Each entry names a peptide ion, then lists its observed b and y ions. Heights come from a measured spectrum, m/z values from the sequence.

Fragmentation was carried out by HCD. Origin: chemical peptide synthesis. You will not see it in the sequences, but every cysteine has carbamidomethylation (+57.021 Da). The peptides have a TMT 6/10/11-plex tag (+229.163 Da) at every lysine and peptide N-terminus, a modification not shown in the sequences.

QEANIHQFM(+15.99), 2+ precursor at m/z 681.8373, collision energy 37
166.053 (100) [y1] / 313.122 (50) [y2] / 358.229 (50) [b1] / 441.180 (10) [y3] / 461.751 (210) [b6^2] / 487.271 (110) [b2] / 525.780 (210) [b7^2] / 558.308 (130) [b3]
578.239 (40) [y4] / 599.314 (20) [b8^2] / 672.351 (1000) [b4] / 785.435 (860) [b5] / 922.494 (130) [b6]

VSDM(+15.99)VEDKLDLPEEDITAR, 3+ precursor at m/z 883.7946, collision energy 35
175.119 (500) [y1] / 246.156 (92) [y2] / 329.239 (428) [b1] / 347.204 (143) [y3] / 416.271 (173) [b2] / 460.288 (939) [y4] / 531.298 (806) [b3] / 575.315 (224) [y5]
678.333 (61) [b4] / 704.357 (194) [y6] / 746.410 (31) [b9^2] / 777.401 (31) [b5] / 803.924 (163) [b10^2] / 814.956 (531) [y12^2] / 833.400 (51) [y7] / 860.466 (92) [b11^2]
872.470 (51) [y13^2] / 906.444 (31) [b6] / 930.453 (551) [y8] / 936.991 (61) [y14^2] / 986.525 (92) [y15^2] / 1021.471 (82) [b7] / 1043.537 (1000) [y9] / 1095.548 (41) [b15^2]
1158.564 (224) [y10] / 1271.648 (112) [y11]

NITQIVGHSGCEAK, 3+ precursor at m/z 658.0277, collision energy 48
344.213 (800) [b1] / 376.276 (280) [y1] / 447.313 (290) [y2] / 457.297 (530) [b2] / 558.345 (620) [b3] / 576.355 (130) [y3] / 686.403 (1000) [b4] / 736.386 (60) [y4]
793.408 (120) [y5] / 799.488 (270) [b5] / 880.440 (160) [y6] / 898.556 (80) [b6] / 955.577 (80) [b7] / 1074.520 (20) [y8]

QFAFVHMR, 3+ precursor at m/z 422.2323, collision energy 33
120.081 (1000) [immonium F] / 175.119 (320) [y1] / 222.113 (460) [y3^2] / 271.647 (130) [y4^2] / 306.159 (360) [y2] / 345.181 (50) [y5^2] / 358.229 (720) [b1] / 443.218 (970) [y3]
505.297 (790) [b2] / 542.287 (480) [y4] / 576.334 (930) [b3] / 689.355 (310) [y5] / 723.403 (430) [b4] / 760.392 (70) [y6] / 822.471 (50) [b5]

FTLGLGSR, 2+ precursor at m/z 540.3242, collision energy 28
175.119 (1000) [y1] / 262.151 (140) [y2] / 319.172 (150) [y3] / 377.239 (810) [b1] / 432.257 (90) [y4] / 478.286 (420) [b2] / 489.278 (360) [y5] / 591.370 (460) [b3]
602.362 (300) [y6] / 648.392 (900) [b4] / 703.410 (910) [y7] / 761.476 (780) [b5] / 818.497 (600) [b6] / 905.529 (530) [b7]

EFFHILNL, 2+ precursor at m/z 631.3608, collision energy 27
132.102 (30) [y1] / 246.145 (510) [y2] / 359.229 (200) [y3] / 395.708 (700) [b4^2] / 452.250 (1000) [b5^2] / 472.313 (20) [y4] / 508.792 (380) [b6^2] / 565.813 (360) [b7^2]
790.409 (640) [b4] / 903.493 (870) [b5] / 1016.577 (550) [b6] / 1130.620 (30) [b7]